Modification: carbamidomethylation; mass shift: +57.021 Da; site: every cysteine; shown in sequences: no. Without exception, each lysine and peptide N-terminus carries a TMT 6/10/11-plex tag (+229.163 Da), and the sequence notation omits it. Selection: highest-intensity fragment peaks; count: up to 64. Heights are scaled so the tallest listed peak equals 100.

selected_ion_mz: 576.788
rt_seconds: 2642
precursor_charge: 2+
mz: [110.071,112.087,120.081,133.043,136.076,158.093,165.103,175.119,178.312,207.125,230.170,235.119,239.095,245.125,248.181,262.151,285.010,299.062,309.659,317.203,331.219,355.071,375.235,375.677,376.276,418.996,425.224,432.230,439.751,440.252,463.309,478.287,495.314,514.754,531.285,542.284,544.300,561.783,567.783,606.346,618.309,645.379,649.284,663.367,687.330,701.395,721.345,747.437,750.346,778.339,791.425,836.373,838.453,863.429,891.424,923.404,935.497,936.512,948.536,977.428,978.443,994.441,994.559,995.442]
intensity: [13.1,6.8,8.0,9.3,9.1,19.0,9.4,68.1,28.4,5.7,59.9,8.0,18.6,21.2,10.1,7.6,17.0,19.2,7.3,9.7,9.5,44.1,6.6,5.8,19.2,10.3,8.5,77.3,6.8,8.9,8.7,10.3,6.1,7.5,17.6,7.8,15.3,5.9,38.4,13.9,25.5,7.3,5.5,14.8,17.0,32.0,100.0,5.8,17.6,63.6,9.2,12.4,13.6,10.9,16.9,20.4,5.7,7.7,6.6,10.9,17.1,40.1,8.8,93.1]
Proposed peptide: SDWCISR
Reliability: almost certain, 99%
Alternatives: none
Mods: only the fixed ones
Calculated mass: 1151.5596 Da
Explained intensity: 46%
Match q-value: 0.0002
Observed mass: 1151.561 Da
Residues whose order the peaks leave open: none
Matched peaks: y1 = 175.119, y2 = 262.151, y3 = 375.235, y5 = 721.345, y6 = 836.373, b1 = 317.203, b2 = 432.230, b3 = 618.309, b4 = 778.339, b5 = 891.424, y1-NH3 = 158.093, y2-NH3 = 245.125, a4 = 750.346, a5 = 863.429, parent-H2O++ = 567.783, imm R-NH3 = 112.087, imm C(cam) = 133.043, cleaved tag = 230.170

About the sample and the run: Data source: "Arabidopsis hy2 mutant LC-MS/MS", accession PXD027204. This sample is of Arabidopsis thaliana origin. Conditions of this sample: strain: Col-4; material: seedlings; genotype: wild type; medium: half-strength Murashige and Skoog, 1% sucrose, agar; fraction: 5. The proteins were cleaved with trypsin. Acquisition details: instrument Orbitrap Fusion Lumos, fragmentation HCD.